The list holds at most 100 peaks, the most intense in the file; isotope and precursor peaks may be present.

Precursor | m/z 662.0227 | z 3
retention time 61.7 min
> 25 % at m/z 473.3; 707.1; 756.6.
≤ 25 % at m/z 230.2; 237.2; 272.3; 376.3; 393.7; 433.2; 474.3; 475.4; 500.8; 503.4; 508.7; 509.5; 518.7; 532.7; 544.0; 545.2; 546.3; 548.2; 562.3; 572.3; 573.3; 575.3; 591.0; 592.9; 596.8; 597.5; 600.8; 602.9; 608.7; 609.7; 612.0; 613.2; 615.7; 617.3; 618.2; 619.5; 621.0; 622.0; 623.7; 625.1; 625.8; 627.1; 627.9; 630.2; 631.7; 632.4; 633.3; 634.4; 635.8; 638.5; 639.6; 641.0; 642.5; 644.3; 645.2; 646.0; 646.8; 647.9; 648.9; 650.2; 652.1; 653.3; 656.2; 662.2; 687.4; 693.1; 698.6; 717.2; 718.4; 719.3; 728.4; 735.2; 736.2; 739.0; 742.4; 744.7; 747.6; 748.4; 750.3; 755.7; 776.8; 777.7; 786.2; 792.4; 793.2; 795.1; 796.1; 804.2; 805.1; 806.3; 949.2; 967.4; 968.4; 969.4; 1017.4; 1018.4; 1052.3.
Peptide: [TMT6plex]-NSQSASYPQGYVPK[TMT6plex] (99%)
Mods: a TMT 6/10/11-plex tag on the N-terminus and a TMT 6/10/11-plex tag on K14
Elemental formula: C83[13C]8H140N20[15N]2O27
Theoretical neutral mass: 1983.0467 Da
Precursor mass error: -0.2 ppm
Explained intensity: 60%
Protein match: Large ribosomal subunit protein bL21m (Mrpl21, Q9D1N9)
Residues: 44-57
Species: Mus musculus
Peptide ends: one end was not made by the enzyme
Stretches of unproven order: N1-A5, S6-Y7, P8-Y11
Peak annotations:
376.3 y1
473.3 y2
474.3 y2 M+1
509.5 y7^2+
572.3 y3
573.3 y3 M+1
634.4 y9^2+
656.2 p-18^3+
707.1 b11^2+
756.6 b12^2+
967.4 b7
968.4 b7 M+1

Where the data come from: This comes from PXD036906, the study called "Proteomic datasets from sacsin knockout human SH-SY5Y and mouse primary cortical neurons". Sample from Mus musculus. The enzyme used for digestion was trypsin. The method of fragmentation was CID. Fragment m/z values are accurate only to about 0.5.